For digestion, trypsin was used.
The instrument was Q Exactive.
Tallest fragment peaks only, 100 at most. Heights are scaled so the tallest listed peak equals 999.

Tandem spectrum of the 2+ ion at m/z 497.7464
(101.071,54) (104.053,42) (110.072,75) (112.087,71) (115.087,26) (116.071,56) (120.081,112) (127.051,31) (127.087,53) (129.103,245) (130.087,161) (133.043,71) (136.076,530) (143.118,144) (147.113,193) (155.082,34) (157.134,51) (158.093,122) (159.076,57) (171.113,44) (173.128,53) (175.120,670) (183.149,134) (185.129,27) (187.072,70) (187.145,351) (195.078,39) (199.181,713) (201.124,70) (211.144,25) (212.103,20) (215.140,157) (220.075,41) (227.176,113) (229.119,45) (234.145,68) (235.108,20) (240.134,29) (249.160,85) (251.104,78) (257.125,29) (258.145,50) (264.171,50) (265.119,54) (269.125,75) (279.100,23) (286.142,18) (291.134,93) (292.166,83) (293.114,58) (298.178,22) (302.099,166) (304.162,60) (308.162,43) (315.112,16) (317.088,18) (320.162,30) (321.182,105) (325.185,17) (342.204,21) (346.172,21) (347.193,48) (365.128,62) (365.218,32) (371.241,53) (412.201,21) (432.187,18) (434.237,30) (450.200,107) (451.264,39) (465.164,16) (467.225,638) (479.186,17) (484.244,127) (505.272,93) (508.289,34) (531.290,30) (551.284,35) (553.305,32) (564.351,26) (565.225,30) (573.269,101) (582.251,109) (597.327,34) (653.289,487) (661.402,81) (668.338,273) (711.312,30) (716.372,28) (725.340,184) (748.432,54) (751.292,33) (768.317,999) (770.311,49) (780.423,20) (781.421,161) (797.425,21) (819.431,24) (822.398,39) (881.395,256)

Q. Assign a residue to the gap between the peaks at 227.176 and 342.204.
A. With a residue mass of 115.027, aspartate (D) matches the gap of 115.028.

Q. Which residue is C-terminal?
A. R = arginine.

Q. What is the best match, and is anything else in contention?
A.
1. LLDADYER - 0.99

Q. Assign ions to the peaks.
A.
112.087,immonium R-NH3
136.076,immonium Y
158.093,y1-NH3
159.076,internal DA-CO
175.120,y1
187.072,internal DA
199.181,a2
201.124,internal LD-CO
227.176,b2
229.119,internal LD
251.104,internal DY-CO
265.119,internal YE-CO
279.100,internal DY
293.114,internal YE
302.099,internal DAD
304.162,y2
342.204,b3
450.200,y3-NH3
465.164,internal DADY
467.225,y3
565.225,y4-NH3
582.251,y4
653.289,y5
751.292,y6-NH3
768.317,y6
881.395,y7
Probably co-isolated: GDLC(cam)GFAEK [z=2] - y1 147.113, b3 286.142, y3 347.193, y5 551.284, y6 711.312